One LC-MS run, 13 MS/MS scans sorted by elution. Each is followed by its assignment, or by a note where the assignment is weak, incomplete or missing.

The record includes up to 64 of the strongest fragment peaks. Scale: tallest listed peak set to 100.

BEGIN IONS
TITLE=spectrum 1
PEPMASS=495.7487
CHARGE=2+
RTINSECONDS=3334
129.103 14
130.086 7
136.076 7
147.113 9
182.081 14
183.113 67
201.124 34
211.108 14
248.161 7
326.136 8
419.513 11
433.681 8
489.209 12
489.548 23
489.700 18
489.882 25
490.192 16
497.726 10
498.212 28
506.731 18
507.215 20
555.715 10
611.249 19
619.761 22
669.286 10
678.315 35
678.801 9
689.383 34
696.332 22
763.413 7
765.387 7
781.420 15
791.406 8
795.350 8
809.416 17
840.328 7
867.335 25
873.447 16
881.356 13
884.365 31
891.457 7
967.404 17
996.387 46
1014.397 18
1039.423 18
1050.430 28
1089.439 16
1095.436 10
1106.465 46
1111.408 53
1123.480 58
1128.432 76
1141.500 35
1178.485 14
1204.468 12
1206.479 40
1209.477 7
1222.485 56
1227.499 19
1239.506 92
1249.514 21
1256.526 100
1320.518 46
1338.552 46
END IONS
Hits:
  EDRPPTLY - 35%
Observed mass: 989.483 Da
Fragment annotation: b6-H2O (678.315), b6 (696.332), b7 (809.416), a7 (781.420), y1 (182.081), b7-H2O (791.406), immonium Y (136.076)

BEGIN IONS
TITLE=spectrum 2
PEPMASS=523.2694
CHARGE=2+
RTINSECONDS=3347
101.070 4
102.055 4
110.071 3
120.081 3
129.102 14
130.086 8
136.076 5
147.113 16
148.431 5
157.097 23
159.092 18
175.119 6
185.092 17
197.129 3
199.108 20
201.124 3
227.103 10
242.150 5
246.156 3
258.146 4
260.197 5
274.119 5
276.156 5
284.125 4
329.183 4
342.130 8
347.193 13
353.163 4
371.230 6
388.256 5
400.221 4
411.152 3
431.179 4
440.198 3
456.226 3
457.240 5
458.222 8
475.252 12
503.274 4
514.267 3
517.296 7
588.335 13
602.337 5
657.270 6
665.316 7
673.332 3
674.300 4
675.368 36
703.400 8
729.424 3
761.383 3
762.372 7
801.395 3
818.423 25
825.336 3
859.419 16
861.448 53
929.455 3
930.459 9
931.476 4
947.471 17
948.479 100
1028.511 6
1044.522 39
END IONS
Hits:
  PSWSLQAEK - 99%
Formula: C47H72N12O15 | Cleavages seen: 8 of 8 | Observed mass: 1044.524 Da
Fragment annotation: y8 (948.479), y7 (861.448), y6 (675.368), a2 (157.097), immonium W (159.092), b2 (185.092), y1 (147.113), y1-H2O (129.102), y3 (347.193), y5 (588.335), y4 (475.252), y4-NH3 (458.222), y1-NH3 (130.086), internal SW (274.119), y2 (276.156), internal LQ (242.150), y4-H2O (457.240), y2-H2O (258.146), immonium E (102.055), b3-H2O (353.163), internal SLQA (400.221), immonium Q (101.070), y3-H2O (329.183), b4-H2O (440.198), internal SL (201.124), p-H2O++ (514.267)

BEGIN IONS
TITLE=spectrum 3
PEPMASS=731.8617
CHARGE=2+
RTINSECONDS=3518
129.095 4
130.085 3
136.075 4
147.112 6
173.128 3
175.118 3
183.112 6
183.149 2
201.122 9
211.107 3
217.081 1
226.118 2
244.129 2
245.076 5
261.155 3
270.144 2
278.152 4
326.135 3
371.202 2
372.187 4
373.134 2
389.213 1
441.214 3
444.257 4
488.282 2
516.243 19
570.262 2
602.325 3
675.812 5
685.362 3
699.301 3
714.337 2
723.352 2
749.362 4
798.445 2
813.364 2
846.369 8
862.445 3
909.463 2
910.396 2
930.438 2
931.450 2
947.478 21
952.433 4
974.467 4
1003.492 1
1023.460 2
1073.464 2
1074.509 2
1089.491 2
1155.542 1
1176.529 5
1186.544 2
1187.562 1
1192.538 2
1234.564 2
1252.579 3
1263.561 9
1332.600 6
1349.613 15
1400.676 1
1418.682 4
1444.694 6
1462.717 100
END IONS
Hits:
  LPPADPTSEISGTR with a sodium ion in place of a proton (+21.982 Da) (unlocalised) - 90%
Observed mass: 1461.709 Da
Fragment annotation: p (1462.717), y9 (947.478), b5 (516.243), y13 (1349.613), y13-NH3 (1332.600), y12 (1252.579), y1 (175.118), y12-H2O (1234.564), a2 (183.149), p-NH3++ (723.352), y9-NH3 (930.438), b7 (714.337), y11 (1155.542), b12 (1187.562)

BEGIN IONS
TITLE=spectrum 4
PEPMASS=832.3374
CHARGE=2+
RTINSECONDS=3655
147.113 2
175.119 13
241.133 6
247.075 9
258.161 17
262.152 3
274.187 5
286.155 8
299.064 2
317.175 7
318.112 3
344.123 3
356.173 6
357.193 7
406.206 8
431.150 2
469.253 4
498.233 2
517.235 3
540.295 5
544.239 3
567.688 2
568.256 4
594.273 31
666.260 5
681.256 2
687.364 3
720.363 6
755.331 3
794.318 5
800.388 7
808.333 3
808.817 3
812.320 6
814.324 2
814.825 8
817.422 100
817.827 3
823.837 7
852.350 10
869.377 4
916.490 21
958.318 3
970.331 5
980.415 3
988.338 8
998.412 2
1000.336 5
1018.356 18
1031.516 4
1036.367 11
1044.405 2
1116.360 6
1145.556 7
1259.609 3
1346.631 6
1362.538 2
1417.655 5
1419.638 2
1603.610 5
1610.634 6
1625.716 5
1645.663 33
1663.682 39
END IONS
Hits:
  WVAVGDENYGEGSSR plus a calcium ion in place of two protons (+37.947 Da), site not determined - 90%
Observed mass: 1662.660 Da
Fragment annotation: a2 (258.161), y1 (175.119), y8-NH3 (852.350), y4 (406.206), b2 (286.155), b3 (357.193), p-NH3++ (823.837), b6 (666.260), y8 (869.377), y5-H2O (517.235), y9-H2O (980.415), y7 (755.331), y2 (262.152), y9 (998.412), y10-NH3++ (567.688), y13-NH3++ (681.256)

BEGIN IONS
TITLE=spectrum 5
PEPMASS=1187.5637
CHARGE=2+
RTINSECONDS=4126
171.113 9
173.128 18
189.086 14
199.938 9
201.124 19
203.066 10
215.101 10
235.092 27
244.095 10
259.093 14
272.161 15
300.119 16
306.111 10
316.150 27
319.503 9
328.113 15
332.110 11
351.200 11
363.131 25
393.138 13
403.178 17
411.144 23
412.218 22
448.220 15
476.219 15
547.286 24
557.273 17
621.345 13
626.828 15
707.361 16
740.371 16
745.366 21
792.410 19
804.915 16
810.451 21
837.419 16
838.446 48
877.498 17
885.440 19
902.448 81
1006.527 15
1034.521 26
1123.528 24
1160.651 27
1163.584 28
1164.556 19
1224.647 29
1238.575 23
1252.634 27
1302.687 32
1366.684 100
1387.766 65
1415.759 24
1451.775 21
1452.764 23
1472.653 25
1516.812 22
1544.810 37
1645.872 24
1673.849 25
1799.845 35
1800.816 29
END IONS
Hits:
  IGTGM(+15.99)VGNRPPGVNVE(+14.02)ESTVDSE - 30%
  IGTGM(+15.99)VGNRPPGVNVEE(+14.02)STVDSE - 5%
Observed mass: 2373.113 Da
Fragment annotation (top candidate): b14 (1366.684), b9 (902.448), b16-CH4SO (1544.810), y17 (1799.845), b14-CH4SO (1302.687), a13 (1224.647), b13 (1252.634), internal TVD (316.150), y2 (235.092), y14 (1472.653), internal GTGM(+15.99) (363.131), b5-CH4SO (412.218), b9-NH3 (885.440), b6-H2O (557.273), b16++ (804.915), b5 (476.219), b13++ (626.828), b3 (272.161), a5 (448.220), internal PPGV (351.200), y3-H2O (332.110), internal TGM(+15.99) (306.111), b2 (171.113)

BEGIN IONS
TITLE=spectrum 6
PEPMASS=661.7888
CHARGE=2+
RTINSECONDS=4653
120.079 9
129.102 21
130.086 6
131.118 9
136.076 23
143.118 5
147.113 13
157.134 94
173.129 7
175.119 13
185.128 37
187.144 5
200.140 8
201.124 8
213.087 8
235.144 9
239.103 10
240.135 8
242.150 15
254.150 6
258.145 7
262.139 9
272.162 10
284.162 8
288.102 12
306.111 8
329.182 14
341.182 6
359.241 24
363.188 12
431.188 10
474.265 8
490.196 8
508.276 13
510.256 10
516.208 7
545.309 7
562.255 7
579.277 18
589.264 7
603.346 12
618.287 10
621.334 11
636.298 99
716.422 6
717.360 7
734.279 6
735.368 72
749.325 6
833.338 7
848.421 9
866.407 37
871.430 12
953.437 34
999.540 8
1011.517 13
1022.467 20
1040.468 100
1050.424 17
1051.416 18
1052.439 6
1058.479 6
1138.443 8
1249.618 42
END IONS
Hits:
  AISSMVGS(+79.97)FTDK - 99%
Formula: C53H88N13O22PS | Cleavages seen: 8 of 11 | Observed mass: 1321.563 Da
Fragment annotation: y10-H3PO4 (1040.468), y6-H3PO4 (636.298), a2 (157.134), y7-H3PO4 (735.368), y8-H3PO4 (866.407), b2 (185.128), y9-H3PO4 (953.437), y1-H2O (129.102), y5-H3PO4 (579.277), y9 (1051.416), y1 (147.113), internal SSM-H2O (288.102), y3 (363.188), b3 (272.162), y4 (510.256), y2 (262.139), immonium F (120.079), internal SSM (306.111), y10 (1138.443), internal IS (201.124), internal IS-CO (173.129), y7 (833.338), b4-H2O (341.182), y6 (734.279), b3-H2O (254.150), y1-NH3 (130.086)

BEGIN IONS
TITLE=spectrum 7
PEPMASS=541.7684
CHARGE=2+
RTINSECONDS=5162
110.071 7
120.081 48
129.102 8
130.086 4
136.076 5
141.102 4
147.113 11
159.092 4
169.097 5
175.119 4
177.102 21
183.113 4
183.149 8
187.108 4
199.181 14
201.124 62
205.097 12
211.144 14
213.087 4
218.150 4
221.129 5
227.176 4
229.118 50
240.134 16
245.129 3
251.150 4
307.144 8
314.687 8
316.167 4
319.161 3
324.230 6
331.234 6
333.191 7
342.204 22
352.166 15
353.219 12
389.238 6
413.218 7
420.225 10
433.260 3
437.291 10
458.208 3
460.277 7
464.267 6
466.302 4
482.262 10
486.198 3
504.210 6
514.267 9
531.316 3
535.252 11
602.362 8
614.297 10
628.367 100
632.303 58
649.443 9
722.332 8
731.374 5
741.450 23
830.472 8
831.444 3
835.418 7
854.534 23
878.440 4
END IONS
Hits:
  GFFVPN(+0.98)SWK - 99%
Formula: C54H71N11O13 | Cleavages seen: 7 of 8 | Observed mass: 1081.522 Da
Fragment annotation: y5 (632.303), immonium F (120.081), a2 (177.102), b3 (352.166), b2 (205.097), y4 (535.252), y1 (147.113), y3 (420.225), y5-H2O (614.297), y1-H2O (129.102), y2 (333.191), y6 (731.374), y7 (878.440), immonium W (159.092), y1-NH3 (130.086), y2-NH3 (316.167), internal PN(+0.98)SW (486.198)

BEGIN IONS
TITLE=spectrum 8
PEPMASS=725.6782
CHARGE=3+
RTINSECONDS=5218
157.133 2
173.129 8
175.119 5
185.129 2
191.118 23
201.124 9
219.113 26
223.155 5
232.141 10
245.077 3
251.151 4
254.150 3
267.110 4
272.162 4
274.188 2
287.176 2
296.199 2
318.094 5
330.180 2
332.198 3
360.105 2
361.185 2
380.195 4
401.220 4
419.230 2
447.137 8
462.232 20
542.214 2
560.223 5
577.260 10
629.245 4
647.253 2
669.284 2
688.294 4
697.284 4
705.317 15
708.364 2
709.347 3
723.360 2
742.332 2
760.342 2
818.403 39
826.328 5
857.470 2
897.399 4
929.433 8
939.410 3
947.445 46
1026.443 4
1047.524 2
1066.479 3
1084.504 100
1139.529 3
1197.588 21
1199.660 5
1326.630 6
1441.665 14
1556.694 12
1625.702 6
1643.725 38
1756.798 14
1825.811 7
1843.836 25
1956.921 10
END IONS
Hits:
  FALSLSDDEIHELQDSE(+14.02)GR - 65%
  FALSLSDDEIHELQD(+14.02)SEGR - 10%
Observed mass: 2174.013 Da
Fragment annotation (top candidate): y9 (1084.504), y8 (947.445), y7 (818.403), y14 (1643.725), b2 (219.113), y16 (1843.836), a2 (191.118), y10 (1197.588), y4 (462.232), y6 (705.317), y15 (1756.798), y12 (1441.665), y13 (1556.694), y17 (1956.921), y5 (577.260), y2 (232.141), internal LS (201.124), internal LS-CO (173.129), y8-H2O (929.433), internal SDDE (447.137), y16-H2O (1825.811), y11 (1326.630), y14-H2O (1625.702), internal SDD (318.094), internal IH-CO (223.155), y1 (175.119), b4-H2O (401.220), y6-NH3 (688.294), internal IH (251.151), internal ALS (272.162), internal HE (267.110), internal EIH (380.195), b3 (332.198), internal ALS-H2O (254.150), internal DE (245.077), internal DDE (360.105), b4 (419.230), internal AL-CO (157.133), internal AL (185.129)

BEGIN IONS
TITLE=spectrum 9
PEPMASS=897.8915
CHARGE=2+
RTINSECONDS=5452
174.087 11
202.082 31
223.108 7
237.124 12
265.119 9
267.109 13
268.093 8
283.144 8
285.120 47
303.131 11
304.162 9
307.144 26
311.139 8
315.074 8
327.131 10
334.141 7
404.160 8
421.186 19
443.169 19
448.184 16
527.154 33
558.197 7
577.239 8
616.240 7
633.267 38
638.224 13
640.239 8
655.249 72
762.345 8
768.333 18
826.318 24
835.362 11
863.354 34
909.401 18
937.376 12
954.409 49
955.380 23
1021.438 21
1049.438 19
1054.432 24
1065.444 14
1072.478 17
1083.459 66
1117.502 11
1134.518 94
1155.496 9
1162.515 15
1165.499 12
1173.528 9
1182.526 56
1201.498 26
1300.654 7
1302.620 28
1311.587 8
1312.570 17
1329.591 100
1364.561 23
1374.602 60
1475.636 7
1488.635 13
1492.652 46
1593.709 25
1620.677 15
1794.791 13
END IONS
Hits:
  NSTYFVEWIPDNC(+57.02)K with a sodium ion in place of a proton (+21.982 Da); the site is not settled - 90%
Observed mass: 1793.768 Da
Fragment annotation: y10 (1329.591), a9 (1134.518), y8 (1083.459), b11 (1374.602), y9 (1182.526), b3-H2O (285.120), y11 (1492.652), y5 (633.267), b7 (863.354), b2 (202.082), y2 (307.144), y12 (1593.709), a8 (1021.438), y3 (421.186), b8 (1049.438), y10-NH3 (1312.570), b4-H2O (448.184), b9 (1162.515), y8-H2O (1065.444), p (1794.791), b12 (1488.635), y9-NH3 (1165.499), internal TY-CO (237.124), b3 (303.131), a7 (835.362), a2 (174.087), internal PDN (327.131), internal TY (265.119), internal YF (311.139), y10-H2O (1311.587), y3-NH3 (404.160), internal YF-CO (283.144), y5-NH3 (616.240), y11-NH3 (1475.636)

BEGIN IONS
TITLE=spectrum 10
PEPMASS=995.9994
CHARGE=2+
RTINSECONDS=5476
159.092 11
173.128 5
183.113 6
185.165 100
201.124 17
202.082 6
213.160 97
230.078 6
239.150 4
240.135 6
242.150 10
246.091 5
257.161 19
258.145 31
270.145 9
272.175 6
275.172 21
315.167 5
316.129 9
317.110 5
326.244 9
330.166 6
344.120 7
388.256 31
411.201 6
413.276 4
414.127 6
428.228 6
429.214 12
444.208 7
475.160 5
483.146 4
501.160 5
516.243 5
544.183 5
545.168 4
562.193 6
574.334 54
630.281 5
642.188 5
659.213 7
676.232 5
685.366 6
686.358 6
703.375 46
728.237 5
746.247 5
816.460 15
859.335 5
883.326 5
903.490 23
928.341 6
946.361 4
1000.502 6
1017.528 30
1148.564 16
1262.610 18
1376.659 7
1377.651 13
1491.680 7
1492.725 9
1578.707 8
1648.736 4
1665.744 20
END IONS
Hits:
  IVISSNN(+0.98)NMNSIEWLQK - 55%
  IVISSN(+0.98)NNMNSIEWLQK - 40%
Observed mass: 1989.984 Da
Fragment annotation (top candidate): a2 (185.165), b2 (213.160), y4 (574.334), y5 (703.375), y2-NH3 (258.145), y3 (388.256), y8 (1017.528), y7 (903.490), y2 (275.172), y14 (1665.744), y2-H2O (257.161), y10 (1262.610), internal IS (201.124), y9 (1148.564), y6 (816.460), y11 (1377.651), internal IEW (429.214), immonium W (159.092), internal LQ (242.150), internal EW (316.129), b3 (326.244), y13 (1578.707), y12 (1491.680), internal NSIE (444.208), internal NN(+0.98)N (344.120), y5-NH3 (686.358), internal SN (202.082), internal WLQ (428.228), internal IEW-H2O (411.201), y8-NH3 (1000.502), y5-H2O (685.366), internal IS-H2O (183.113), internal SIE (330.166), internal NN(+0.98) (230.078), internal NN(+0.98)NM (475.160), internal SIEW (516.243), internal IS-CO (173.128), internal SNN(+0.98) (317.110), internal NSI (315.167), internal NM (246.091), y14-NH3 (1648.736), b4 (413.276)

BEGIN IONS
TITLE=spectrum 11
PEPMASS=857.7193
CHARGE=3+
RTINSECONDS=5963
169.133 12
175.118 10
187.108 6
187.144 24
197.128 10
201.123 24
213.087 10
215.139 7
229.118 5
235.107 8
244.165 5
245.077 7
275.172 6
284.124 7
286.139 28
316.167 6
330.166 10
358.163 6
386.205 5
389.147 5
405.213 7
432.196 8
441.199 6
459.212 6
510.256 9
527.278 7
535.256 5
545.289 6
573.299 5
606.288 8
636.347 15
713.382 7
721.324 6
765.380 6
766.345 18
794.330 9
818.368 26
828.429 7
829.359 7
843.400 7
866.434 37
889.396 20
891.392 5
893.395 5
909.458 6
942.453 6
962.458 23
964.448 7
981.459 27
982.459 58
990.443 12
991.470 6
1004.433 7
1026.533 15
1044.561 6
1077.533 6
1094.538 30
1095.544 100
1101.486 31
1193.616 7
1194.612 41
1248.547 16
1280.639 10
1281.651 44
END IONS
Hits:
  (+57.02)-DLPVYGDFMEVFPDAPDAMEQK - 50%
  D(+57.02)LPVYGDFMEVFPDAPDAMEQK - 10%
Observed mass: 2570.136 Da
Fragment annotation (top candidate): y10 (1101.486), b2 (286.139), y7 (818.368), y8 (889.396), y11 (1248.547), y5 (606.288), b8 (964.448), y9 (1004.433), y6 (721.324), y2 (275.172), y3-H2O (386.205), y4 (535.256)

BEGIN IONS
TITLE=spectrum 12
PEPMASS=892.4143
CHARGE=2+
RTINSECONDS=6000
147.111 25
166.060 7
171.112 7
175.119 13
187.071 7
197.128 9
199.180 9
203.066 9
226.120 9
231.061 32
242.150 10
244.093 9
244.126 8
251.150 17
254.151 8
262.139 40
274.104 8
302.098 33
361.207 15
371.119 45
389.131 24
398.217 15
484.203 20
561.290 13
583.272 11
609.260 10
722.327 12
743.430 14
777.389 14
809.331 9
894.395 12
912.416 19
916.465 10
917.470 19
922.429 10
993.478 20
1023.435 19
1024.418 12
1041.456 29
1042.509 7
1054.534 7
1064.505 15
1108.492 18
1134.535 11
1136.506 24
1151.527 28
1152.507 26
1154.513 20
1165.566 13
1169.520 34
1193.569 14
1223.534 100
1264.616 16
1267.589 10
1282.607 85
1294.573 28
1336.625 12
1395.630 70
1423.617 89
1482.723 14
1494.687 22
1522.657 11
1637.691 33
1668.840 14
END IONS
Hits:
  DDASIIQETIDAEVDK plus a sodium ion in place of a proton (+21.982 Da), site not determined - 90%
Observed mass: 1782.814 Da
Fragment annotation: b11 (1223.534), b13 (1423.617), y11 (1282.607), b4-H2O (371.119), y2 (262.139), y10 (1169.520), b3 (302.098), b15 (1637.691), b2 (231.061), y9 (1041.456), b12 (1294.573), y10-H2O (1151.527), y10-NH3 (1152.507), y1 (147.111), b4 (389.131), b5-H2O (484.203), y8 (912.416), y11-H2O (1264.616), y3 (361.207), y14++ (777.389), y13 (1482.723), y5 (561.290), internal IQ (242.150), a2 (203.066), y2-H2O (244.126), a3 (274.104), internal DA (187.071)

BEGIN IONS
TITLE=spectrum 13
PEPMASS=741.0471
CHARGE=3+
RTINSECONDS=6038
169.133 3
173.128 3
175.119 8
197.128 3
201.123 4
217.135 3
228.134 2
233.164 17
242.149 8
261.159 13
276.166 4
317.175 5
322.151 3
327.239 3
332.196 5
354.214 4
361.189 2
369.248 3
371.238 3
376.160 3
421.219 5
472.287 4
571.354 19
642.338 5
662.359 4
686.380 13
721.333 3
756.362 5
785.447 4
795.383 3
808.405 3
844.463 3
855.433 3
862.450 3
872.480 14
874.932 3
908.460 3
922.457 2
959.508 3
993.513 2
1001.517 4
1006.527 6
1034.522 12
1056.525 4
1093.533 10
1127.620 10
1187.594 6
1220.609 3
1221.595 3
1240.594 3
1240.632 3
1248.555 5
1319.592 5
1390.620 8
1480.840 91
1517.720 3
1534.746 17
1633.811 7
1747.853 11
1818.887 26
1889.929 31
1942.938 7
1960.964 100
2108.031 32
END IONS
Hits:
  IFAAANVPVEWESVDVTPVR with a sodium ion in place of a proton (+21.982 Da) (unlocalised) - 90%
Observed mass: 2220.119 Da
Fragment annotation: y18 (1960.964), y19 (2108.031), y17 (1889.929), y16 (1818.887), y5 (571.354), a2 (233.164), y13 (1534.746), y8 (872.480), y6 (686.380), b2 (261.159), b10 (1034.522), y15 (1747.853), y1 (175.119), y18-H2O (1942.938), y14 (1633.811), a10 (1006.527), y10 (1187.594), b3 (332.196), y9 (1001.517), y3-NH3 (354.214), y4 (472.287), y7 (785.447), internal VT (201.123), y3 (371.238), internal VP-CO (169.133), y14-H2O++ (808.405), b14-H2O (1517.720), internal VP (197.128), internal VT-CO (173.128), b11 (1220.609), y4-NH3++ (228.134)

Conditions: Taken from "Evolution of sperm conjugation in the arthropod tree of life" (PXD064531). The study traces how sperm conjugation evolved across arthropods and uses comparative proteomics of spermatostyles (sperm conjugate structures) from true bugs to test for molecular convergence with beetles. Spermatostyles pooled from several males were prepared in two replicate samples per species, each split into four gel slices. Cleavage enzyme: trypsin. Spectra were acquired on Orbitrap Fusion Lumos.